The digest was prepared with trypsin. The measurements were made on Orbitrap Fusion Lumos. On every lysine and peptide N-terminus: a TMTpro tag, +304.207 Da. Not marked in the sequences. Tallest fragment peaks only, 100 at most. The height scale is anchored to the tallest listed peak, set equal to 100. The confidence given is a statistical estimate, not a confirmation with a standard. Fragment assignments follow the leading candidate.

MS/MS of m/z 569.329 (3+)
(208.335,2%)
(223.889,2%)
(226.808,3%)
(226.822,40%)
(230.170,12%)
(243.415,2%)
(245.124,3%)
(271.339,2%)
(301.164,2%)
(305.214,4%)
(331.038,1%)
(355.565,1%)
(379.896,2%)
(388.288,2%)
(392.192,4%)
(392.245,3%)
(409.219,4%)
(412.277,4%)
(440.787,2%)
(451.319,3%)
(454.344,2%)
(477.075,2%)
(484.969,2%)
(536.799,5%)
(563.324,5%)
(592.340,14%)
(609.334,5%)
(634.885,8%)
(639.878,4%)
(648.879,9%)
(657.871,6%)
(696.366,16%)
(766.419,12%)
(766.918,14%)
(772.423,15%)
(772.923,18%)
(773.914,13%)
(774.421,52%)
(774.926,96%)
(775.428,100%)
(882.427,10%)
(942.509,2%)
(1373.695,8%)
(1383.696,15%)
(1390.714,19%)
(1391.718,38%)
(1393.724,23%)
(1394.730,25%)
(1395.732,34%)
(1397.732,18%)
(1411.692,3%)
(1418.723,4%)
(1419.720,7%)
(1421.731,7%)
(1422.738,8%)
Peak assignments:
245.124	y2-NH3
305.214	intact tag
392.192	y3-NH3
392.245	b1
409.219	y3
563.324	p-H2O^3
609.334	y5
657.871	y9^2
696.366	y6
882.427	y8
Possible sequences:
1. SKGESSLFSR, 90%
Modifications: only the fixed ones | Formula: C62[13C]14H126N16[15N]4O23 | Explained intensity: 8%